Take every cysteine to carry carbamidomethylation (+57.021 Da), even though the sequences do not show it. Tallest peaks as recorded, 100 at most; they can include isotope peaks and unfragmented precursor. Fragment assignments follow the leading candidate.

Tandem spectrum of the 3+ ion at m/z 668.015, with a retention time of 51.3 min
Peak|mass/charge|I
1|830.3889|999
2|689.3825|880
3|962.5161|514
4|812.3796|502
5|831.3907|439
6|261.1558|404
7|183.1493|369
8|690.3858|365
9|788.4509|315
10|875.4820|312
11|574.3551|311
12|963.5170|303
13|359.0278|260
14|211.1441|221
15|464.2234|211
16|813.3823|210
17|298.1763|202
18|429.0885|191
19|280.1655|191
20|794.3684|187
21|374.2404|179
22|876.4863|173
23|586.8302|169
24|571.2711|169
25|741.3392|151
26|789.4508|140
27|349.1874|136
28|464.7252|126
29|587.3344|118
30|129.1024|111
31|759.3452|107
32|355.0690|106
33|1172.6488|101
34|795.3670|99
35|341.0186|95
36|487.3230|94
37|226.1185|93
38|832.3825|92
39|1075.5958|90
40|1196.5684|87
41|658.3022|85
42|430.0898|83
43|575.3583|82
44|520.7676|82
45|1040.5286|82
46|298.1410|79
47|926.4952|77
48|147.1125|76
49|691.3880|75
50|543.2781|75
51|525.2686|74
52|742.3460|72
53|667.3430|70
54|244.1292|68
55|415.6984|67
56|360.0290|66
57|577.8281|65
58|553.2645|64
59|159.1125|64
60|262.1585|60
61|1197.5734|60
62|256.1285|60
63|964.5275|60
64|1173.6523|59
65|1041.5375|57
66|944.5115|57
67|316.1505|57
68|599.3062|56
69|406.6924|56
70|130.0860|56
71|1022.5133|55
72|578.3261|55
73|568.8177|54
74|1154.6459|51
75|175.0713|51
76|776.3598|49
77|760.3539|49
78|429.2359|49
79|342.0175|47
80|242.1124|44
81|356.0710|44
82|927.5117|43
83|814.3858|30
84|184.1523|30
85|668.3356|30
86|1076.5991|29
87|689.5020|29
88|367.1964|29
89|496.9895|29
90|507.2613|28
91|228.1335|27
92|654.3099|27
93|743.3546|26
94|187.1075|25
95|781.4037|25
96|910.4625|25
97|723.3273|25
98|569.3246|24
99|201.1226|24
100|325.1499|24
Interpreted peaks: 147.11 [y1], 261.16 [y2], 374.24 [y3], 487.32 [y4], 574.36 [y5], 689.38 [y6], 788.45 [y7], 875.48 [y8], 962.52 [y9], 1075.60 [y10], 1172.65 [y11], 586.83 [y11++], 242.11 [b3], 543.28 [b6], 658.30 [b7], 759.35 [b8], 830.39 [b9], 1040.53 [b11], 129.10 [y1-H2O], 130.09 [y1-NH3], 244.13 [y2-NH3], 429.24 [y8-H2O++], 944.51 [y9-H2O], 1154.65 [y11-H2O], 577.83 [y11-H2O++], 525.27 [b6-H2O], 741.34 [b8-H2O], 812.38 [b9-H2O], 1022.51 [b11-H2O], 1196.57 [b13-H2O], 159.11 [SV-CO internal], 175.07 [SS internal], 183.15 [PL-CO internal], 187.11 [SV internal], 201.12 [LS internal], 211.14 [PL internal], 228.13 [IN internal], 280.17 [PLS-H2O internal], 298.14 [DSL-H2O internal], 298.18 [PLS internal], 316.15 [DSL internal], 571.27 [PGSTID internal], 599.31 [PLSSVD internal], 184.15 [PL-CO internal iso1], 262.16 [y2 iso1], 575.36 [y5 iso1], 578.33 [y11-H2O++ iso1], 587.33 [y11++ iso1], 690.39 [y6 iso1], 691.39 [y6 iso2], 742.35 [b8-H2O iso1], 743.35 [b8-H2O iso2], 760.35 [b8 iso1], 789.45 [y7 iso1], 813.38 [b9-H2O iso1], 814.39 [b9-H2O iso2], 831.39 [b9 iso1], 876.49 [y8 iso1], 963.52 [y9 iso1], 964.53 [y9 iso2], 1041.54 [b11 iso1], 1076.60 [y10 iso1], 1173.65 [y11 iso1], 1197.57 [b13-H2O iso1]
Hits:
#1 SPGSTIDTAPLSSVDSLINK [probable]
Modified residues: none; Molecular formula: C85H144N22O33; Matched intensity: 79%; Cleavages seen: 15 of 19; From protein: Cingulin (CGN, Q9P2M7); Position in protein: 165-184; Order not shown by the fragments: S1-G3, S4-I6

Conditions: The sample material stems from Homo sapiens. Precursor fragmentation: HCD.